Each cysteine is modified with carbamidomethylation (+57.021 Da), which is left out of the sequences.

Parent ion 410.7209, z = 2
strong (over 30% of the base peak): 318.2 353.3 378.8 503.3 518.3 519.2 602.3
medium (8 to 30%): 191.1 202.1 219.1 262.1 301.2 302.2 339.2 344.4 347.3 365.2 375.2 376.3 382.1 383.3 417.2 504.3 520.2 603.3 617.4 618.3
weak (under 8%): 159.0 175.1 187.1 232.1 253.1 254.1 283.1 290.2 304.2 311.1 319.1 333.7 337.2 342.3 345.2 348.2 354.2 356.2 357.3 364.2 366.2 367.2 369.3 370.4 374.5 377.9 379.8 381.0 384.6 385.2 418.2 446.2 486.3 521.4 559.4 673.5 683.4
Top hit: M[+15.9949]AVQISR (0.99)
PTMs: oxidation on M1; Molecular formula: C33H61N11O11S; Monoisotopic mass: 819.4273 Da; Precursor mass error: -0.0 ppm; Cleavages seen: 6 of 6; Protein: Splicing factor TSR1 (TCDM_01758, V5B896); Residues the ladder does not order: none
Peak annotations: 175.1 = y1, 191.1 = a2, 202.1 = b2-NH3, 219.1 = b2, 262.1 = y2, 290.2 = a3, 318.2 = b3, 357.3 = y3-H2O, 375.2 = y3, 376.3 = y3 isotope, 446.2 = b4, 486.3 = y4-NH3, 503.3 = y4, 504.3 = y4 isotope, 559.4 = b5, 602.3 = y5, 603.3 = y5 isotope, 673.5 = y6

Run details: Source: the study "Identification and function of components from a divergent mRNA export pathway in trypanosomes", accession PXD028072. Sample organism: Trypanosoma cruzi Dm28c. Sample conditions: strain: Dm28c; treatment: pull-down bait TcSub2. Digestion: trypsin. The instrument in this experiment was LTQ Orbitrap XL ETD. Fragment m/z values are accurate only to about 0.5.